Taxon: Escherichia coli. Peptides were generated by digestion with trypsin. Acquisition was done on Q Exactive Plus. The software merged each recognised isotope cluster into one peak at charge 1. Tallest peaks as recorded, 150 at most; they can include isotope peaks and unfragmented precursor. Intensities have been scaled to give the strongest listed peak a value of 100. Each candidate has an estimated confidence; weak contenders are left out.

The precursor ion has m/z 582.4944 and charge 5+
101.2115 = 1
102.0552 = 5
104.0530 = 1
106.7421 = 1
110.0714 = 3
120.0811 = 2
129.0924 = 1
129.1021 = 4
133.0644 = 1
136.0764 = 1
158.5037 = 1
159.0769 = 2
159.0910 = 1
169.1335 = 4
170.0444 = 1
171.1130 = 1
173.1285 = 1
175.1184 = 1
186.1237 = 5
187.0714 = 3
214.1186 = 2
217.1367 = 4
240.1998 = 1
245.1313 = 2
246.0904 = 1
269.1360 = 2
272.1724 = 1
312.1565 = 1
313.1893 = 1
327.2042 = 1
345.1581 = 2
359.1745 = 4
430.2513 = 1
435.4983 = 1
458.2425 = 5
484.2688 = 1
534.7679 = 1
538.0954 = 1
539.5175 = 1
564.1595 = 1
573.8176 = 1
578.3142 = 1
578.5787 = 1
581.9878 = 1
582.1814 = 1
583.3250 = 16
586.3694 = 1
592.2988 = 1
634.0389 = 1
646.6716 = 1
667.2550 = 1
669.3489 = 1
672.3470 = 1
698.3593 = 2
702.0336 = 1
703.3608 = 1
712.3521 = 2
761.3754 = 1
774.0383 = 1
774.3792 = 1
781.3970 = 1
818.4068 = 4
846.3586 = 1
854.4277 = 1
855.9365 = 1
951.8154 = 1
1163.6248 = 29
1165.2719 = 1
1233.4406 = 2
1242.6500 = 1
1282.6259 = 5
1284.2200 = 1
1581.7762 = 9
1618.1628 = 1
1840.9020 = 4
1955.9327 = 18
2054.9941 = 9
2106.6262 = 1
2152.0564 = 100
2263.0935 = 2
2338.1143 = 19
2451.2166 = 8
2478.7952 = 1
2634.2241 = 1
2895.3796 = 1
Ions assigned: [(2152.0564, "y(18)"), (2338.1143, "y(20)"), (1955.9327, "y(16)"), (1581.7762, "y(13)"), (2054.9941, "y(17)"), (2451.2166, "y(21)"), (102.0552, "imm E"), (1282.6259, "y(10)"), (186.1237, "internal KG"), (458.2425, "b(4)"), (359.1745, "b(3)"), (217.1367, "a(2)"), (1840.9020, "y(15)"), (187.0714, "internal GE"), (110.0714, "imm H"), (245.1313, "b(2)"), (214.1186, "internal NV"), (159.0769, "internal GE-CO"), (698.3593, "y(11) 2+"), (2263.0935, "y(19)-H2O"), (345.1581, "internal MNV"), (175.1184, "y(1)"), (246.0904, "internal MN"), (312.1565, "internal PVD"), (159.0910, "imm W"), (104.0530, "imm M"), (484.2688, "y(7) 2+"), (171.1130, "internal LG"), (327.2042, "internal NVL")]
Candidate: IMNVLGEPVDMKGEIGEEERWAIHR (0.99)
Molecular formula: C126H202N36O39S2; Theoretical neutral mass: 2907.4371 Da; Error: -0.5 ppm; Intensity explained: 68%; Backbone bonds with an ion: 13 of 24; Protein match: ATP synthase subunit beta (atpD, P0ABB6); Organism: Escherichia coli; Observed mass: 2907.436 Da; Order not fixed by the main ion series: I1-M2, G6-E7, M11-K12, G13-E14, G16-E18, E19-H24